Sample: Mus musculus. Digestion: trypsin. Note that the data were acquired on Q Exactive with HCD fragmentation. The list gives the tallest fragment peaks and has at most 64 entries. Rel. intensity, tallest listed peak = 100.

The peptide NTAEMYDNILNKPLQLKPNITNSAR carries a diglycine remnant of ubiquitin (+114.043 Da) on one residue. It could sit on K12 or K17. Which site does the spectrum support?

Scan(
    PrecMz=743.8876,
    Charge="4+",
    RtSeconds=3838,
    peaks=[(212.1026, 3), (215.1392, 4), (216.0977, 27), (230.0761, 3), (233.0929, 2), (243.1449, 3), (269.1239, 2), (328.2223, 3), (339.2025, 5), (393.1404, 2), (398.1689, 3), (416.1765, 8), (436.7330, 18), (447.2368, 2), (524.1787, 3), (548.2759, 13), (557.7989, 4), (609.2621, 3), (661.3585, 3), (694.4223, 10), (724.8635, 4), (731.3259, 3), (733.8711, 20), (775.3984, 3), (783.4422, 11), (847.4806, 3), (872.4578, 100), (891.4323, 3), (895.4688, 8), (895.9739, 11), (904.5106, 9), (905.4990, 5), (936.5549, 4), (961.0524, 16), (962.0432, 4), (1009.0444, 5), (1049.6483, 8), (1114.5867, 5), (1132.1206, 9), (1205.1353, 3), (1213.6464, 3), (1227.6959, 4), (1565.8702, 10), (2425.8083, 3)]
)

site: K17 | peptide: NTAEMYDNILNKPLQLK(+114.04)PNITNSAR. Supporting ion data: y13 2+ at 783.4422, y9 at 1114.5867 and y13 at 1565.8702. Fit: K17, not K12.

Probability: 99%
Assignments:
212.1026,int PN
215.1392,int IT
216.0977,b2
230.0761,int DN
243.1449,int NK
269.1239,b3-H2O
339.2025,int PLQ
393.1404,int YDN
398.1689,b4-H2O
416.1765,b4
436.7330,y8 2+
447.2368,y4
524.1787,int MYDN
548.2759,y5
557.7989,y9 2+
661.3585,y6
694.4223,int PLQLK(+114.04)
775.3984,y7
783.4422,y13 2+
847.4806,y14 2+
872.4578,y8
904.5106,y15 2+
961.0524,y16 2+
1114.5867,y9
1132.1206,y19 2+
1205.1353,y20-NH3 2+
1213.6464,y20 2+
1227.6959,y10
1565.8702,y13